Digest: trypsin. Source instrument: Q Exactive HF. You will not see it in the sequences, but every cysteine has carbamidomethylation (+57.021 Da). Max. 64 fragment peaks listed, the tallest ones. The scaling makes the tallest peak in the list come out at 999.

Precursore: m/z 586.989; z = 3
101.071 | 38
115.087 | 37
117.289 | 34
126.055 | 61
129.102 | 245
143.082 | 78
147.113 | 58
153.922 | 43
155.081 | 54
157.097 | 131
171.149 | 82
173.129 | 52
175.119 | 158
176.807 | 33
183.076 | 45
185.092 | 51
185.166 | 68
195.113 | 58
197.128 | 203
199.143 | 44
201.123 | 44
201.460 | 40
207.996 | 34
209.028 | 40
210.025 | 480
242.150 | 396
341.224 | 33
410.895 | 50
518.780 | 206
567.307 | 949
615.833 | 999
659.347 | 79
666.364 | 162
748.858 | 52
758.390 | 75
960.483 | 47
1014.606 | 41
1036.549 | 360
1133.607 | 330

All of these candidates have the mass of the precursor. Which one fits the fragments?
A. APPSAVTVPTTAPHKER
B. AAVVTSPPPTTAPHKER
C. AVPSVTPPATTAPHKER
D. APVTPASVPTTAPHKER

Option B, AAVVTSPPPTTAPHKER.

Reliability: 0.99
Matched peaks: 115.087 (a2), 143.082 (b2), 157.097 (int SP-CO), 171.149 (int VV-CO), 173.129 (int VT-CO), 175.119 (y1), 185.092 (int SP), 195.113 (int PP), 199.143 (int VV), 201.123 (int VT), 242.150 (b3), 518.780 (y9++), 567.307 (y10++), 615.833 (y11++), 659.347 (y12++), 666.364 (y5), 1036.549 (y9), 1133.607 (y10)